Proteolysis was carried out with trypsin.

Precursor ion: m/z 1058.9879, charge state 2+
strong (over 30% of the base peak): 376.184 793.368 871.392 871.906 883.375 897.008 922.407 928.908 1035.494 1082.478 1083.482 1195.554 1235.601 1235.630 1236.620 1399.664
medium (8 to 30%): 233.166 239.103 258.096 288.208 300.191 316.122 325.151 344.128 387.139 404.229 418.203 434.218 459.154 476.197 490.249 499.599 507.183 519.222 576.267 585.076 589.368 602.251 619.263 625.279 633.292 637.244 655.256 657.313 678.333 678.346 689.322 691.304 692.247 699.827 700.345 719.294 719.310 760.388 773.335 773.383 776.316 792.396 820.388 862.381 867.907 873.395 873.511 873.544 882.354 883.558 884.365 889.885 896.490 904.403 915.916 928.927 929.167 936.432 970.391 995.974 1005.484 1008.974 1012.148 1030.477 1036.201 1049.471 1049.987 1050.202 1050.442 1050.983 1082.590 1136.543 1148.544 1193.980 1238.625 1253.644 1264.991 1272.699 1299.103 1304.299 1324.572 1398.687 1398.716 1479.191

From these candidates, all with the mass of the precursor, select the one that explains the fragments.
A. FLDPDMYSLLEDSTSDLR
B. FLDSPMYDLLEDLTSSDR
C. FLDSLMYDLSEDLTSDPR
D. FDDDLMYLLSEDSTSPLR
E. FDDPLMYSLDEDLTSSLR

Which one? A, FLDPDMYSLLEDSTSDLR.

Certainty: 99%
Fragment ions: 288.208: y2, 678.346: y6, 793.368: y7, 922.407: y8, 1035.494: y9, 1235.601: y11, 1398.687: y12, 699.827: y12^2, 871.392: y15^2, 928.908: y16^2, 376.184: b3, 719.310: b6, 882.354: b7, 1082.478: b9, 1195.554: b10, 904.403: y8-H2O, 862.381: y15-H2O^2, 233.166: a2, 691.304: a6, 1049.987: p-H2O^2, 344.128: int PDM, 459.154: int DPDM, 1083.482: b9 isotope